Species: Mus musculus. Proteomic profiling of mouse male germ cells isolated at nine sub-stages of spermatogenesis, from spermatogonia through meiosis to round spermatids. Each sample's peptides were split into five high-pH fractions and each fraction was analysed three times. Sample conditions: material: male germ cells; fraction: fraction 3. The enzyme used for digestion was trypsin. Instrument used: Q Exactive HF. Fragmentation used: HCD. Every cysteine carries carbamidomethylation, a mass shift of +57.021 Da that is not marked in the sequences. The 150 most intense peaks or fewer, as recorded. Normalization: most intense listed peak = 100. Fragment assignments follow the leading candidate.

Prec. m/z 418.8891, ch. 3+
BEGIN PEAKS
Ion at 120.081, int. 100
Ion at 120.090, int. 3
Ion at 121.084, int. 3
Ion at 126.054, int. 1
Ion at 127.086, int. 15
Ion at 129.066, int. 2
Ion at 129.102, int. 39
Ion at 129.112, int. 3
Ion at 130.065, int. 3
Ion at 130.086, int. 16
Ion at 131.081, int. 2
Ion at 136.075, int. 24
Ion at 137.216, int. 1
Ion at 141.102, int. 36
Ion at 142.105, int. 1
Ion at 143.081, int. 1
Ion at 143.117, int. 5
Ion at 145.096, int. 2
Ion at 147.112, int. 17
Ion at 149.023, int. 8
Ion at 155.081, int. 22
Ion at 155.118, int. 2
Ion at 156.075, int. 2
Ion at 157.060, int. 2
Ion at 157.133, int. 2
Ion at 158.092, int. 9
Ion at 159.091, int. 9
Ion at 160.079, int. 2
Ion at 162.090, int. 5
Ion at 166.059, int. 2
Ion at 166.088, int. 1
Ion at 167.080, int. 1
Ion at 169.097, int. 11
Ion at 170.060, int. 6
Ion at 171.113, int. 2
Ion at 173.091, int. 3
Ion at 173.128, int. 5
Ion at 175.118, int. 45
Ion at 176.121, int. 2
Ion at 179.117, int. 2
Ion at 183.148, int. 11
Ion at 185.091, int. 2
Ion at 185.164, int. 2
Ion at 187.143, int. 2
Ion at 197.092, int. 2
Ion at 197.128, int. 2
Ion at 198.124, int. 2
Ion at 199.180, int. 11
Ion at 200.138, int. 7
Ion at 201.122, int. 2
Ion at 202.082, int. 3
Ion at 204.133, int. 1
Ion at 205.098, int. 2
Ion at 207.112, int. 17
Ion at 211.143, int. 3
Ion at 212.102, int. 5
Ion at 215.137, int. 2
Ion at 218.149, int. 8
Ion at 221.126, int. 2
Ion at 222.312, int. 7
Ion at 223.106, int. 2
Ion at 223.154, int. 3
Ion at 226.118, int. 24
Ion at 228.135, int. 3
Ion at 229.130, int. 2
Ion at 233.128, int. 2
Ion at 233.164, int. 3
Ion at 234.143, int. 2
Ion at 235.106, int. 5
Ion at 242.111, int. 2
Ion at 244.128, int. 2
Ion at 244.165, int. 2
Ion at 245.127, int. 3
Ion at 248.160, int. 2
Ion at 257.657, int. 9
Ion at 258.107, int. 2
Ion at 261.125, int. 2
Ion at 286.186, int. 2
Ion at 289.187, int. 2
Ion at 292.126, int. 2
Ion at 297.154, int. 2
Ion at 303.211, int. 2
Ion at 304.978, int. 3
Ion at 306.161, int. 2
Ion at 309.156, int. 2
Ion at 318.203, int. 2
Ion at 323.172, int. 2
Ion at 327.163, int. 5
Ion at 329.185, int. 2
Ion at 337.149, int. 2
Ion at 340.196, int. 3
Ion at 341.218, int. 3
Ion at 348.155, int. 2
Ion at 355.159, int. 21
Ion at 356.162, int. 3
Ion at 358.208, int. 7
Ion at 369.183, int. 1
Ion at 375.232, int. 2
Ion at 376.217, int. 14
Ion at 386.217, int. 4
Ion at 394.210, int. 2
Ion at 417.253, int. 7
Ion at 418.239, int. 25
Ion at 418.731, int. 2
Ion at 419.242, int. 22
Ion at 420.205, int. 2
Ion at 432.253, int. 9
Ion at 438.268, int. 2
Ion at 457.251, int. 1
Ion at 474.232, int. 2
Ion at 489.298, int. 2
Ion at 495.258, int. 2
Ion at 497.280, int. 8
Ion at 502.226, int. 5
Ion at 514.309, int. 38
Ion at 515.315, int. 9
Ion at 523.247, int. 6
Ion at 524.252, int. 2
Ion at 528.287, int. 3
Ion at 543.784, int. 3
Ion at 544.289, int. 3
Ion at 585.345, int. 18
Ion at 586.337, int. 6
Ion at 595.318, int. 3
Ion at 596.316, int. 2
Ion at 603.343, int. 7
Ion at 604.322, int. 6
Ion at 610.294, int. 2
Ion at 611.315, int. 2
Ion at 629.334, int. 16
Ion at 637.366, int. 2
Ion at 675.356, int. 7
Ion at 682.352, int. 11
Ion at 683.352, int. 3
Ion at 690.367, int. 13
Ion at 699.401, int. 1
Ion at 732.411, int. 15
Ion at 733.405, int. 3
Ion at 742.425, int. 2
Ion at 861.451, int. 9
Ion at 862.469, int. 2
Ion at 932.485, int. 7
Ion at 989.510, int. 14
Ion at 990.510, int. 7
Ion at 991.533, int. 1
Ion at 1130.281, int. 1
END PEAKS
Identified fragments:
175.118	y1 +R
303.211	y2 +K
417.253	y3 +N
514.309	y4 +P
257.657	y4 2+
585.345	y5 +A
732.411	y6 +F
861.451	y7 +E
932.485	y8 +A
989.510	y9 +G
495.258	y9 2+
543.784	y10 2+ +P
169.097	b2 +PA
323.172	b4 +PG
394.210	b5 +A
523.247	b6 +E
158.092	y1-NH3
286.186	y2-NH3
497.280	y4-NH3
141.102	a2
226.118	internal APG
258.107	internal GAE
297.154	internal APGA
340.196	internal PNK
348.155	internal AEF
355.159	internal PGAE
502.226	internal PGAEF
120.081	immonium F
129.112	immonium R
121.084	immonium F isotope
142.105	a2 isotope
176.121	y1 isotope
356.162	internal PGAE isotope
515.315	y4 isotope
524.252	b6 isotope
544.289	y10 2+ isotope
990.510	y9 isotope
Top candidate: PAPGAEFAPNKR
Probability: 0.99
Modified residues: none | Molecular formula: C56H87N17O16 | Error: -4.9 ppm | Bonds covered: 10 of 11 | Species: Mus musculus | Order not fixed by the main ion series: P1-A2